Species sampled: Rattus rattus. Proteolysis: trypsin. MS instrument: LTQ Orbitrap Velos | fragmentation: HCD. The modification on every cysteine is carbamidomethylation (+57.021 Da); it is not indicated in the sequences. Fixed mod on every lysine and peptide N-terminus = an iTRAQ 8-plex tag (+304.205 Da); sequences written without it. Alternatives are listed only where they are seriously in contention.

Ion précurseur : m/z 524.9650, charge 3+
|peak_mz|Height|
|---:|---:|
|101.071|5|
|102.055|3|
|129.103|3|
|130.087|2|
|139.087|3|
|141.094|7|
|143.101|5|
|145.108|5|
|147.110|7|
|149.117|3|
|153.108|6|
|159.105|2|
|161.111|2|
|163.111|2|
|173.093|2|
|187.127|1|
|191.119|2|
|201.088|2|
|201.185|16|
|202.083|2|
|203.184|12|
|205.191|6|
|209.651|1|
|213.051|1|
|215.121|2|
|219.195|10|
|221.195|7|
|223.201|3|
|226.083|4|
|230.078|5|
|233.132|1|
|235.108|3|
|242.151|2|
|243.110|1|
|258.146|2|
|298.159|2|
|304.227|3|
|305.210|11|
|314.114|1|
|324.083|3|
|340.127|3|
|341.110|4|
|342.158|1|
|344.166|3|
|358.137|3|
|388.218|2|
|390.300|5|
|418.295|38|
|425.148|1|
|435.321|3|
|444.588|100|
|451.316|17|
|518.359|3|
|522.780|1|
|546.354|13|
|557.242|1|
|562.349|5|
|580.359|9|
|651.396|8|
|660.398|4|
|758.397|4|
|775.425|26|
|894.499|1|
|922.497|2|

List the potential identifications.
1. LQNDFAEK, 99%

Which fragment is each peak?
b1 at 418.30, b4 at 775.43, y1 at 451.32, b2 at 546.35, cleaved tag at 305.21, y2 at 580.36, y3 at 651.40, y2-H2O at 562.35, a1 at 390.30, imm Q at 101.07, b3 at 660.40, b4-NH3 at 758.40, imm E at 102.06, int QND at 358.14, a2 at 518.36, b5 at 922.50, a5 at 894.50

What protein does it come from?
Homeobox protein cut-like 1 (Cux1, P53565, Rattus norvegicus), residues 179 to 186; the same sequence is also encoded elsewhere (other genes: 2).